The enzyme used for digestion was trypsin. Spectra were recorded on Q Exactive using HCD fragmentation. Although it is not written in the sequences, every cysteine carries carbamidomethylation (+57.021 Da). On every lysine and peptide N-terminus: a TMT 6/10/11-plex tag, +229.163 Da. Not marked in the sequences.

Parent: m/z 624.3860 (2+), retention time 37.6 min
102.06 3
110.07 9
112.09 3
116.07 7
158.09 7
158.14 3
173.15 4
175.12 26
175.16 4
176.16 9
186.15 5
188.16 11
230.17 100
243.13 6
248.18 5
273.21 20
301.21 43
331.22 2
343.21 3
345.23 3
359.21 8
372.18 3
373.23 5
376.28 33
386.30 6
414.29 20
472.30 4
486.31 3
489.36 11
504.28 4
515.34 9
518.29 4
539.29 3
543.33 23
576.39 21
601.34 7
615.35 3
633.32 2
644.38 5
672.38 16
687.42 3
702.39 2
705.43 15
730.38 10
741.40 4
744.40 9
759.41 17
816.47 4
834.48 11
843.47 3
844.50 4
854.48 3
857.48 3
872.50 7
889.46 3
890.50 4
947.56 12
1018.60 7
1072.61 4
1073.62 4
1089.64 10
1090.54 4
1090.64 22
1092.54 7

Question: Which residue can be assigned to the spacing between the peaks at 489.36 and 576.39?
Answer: The spacing comes out at 87.03. That corresponds to serine (S), residue mass 87.03.

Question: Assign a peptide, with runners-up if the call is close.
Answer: ALEESLK (very strong, 99%)

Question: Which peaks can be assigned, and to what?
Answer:
  102.06 immonium E
  230.17 cleaved tag
  243.13 LE internal
  273.21 a1
  301.21 b1
  372.18 LEE internal
  376.28 y1
  386.30 a2
  414.29 b2
  489.36 y2
  515.34 a3
  543.33 b3
  576.39 y3
  644.38 a4
  672.38 b4
  687.42 y4-H2O
  705.43 y4
  741.40 b5-H2O
  759.41 b5
  816.47 y5-H2O
  834.48 y5
  844.50 a6
  854.48 b6-H2O
  872.50 b6
  947.56 y6

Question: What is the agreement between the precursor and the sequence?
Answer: The calculated m/z is 624.3842, so the error is +2.9 ppm.